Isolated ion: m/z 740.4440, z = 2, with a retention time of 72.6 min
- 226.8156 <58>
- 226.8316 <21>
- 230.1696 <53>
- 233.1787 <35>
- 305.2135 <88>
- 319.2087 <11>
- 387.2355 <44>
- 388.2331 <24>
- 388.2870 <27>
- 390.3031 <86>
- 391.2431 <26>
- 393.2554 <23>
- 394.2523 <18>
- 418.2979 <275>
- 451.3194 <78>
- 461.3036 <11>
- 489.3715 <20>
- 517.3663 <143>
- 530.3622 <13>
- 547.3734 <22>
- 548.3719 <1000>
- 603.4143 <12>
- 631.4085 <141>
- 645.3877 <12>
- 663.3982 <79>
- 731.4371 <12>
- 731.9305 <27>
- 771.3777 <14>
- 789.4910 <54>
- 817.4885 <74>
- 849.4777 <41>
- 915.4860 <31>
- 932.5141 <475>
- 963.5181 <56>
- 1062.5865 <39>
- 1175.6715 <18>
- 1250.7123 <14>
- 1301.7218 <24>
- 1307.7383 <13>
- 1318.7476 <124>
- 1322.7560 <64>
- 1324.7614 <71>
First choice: [+304.2071]-LVNWDPK[+304.2071]
Confidence: confident
Modifications: a TMTpro tag on the N-terminus and a TMTpro tag on K7
Elemental formula: C57[13C]14H112N12[15N]4O17
Explained intensity: 79%
Backbone bonds with an ion: 6 of 6
Observed mass: 1478.873 Da
Residues whose order the peaks leave open: none
Identified fragments:
- 226.8156 <58> = ?
- 226.8316 <21> = ?
- 230.1696 <53> = ?
- 233.1787 <35> = ?
- 305.2135 <88> = tag ion
- 319.2087 <11> = ?
- 387.2355 <44> = ?
- 388.2331 <24> = ?
- 388.2870 <27> = ?
- 390.3031 <86> = a1
- 391.2431 <26> = ?
- 393.2554 <23> = ?
- 394.2523 <18> = ?
- 418.2979 <275> = b1
- 451.3194 <78> = y1
- 461.3036 <11> = ?
- 489.3715 <20> = a2
- 517.3663 <143> = b2
- 530.3622 <13> = y2-H2O
- 547.3734 <22> = ?
- 548.3719 <1000> = y2
- 603.4143 <12> = a3
- 631.4085 <141> = b3
- 645.3877 <12> = y3-H2O
- 663.3982 <79> = y3
- 731.4371 <12> = parent-H2O^2+
- 731.9305 <27> = parent-NH3^2+
- 771.3777 <14> = ?
- 789.4910 <54> = a4
- 817.4885 <74> = b4
- 849.4777 <41> = y4
- 915.4860 <31> = b5-NH3
- 932.5141 <475> = b5
- 963.5181 <56> = y5
- 1062.5865 <39> = y6
- 1175.6715 <18> = ?
- 1250.7123 <14> = ?
- 1301.7218 <24> = ?
- 1307.7383 <13> = ?
- 1318.7476 <124> = ?
- 1322.7560 <64> = ?
- 1324.7614 <71> = ?

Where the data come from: Digestion was done with trypsin. What were the spectra measured on? Orbitrap Fusion Lumos.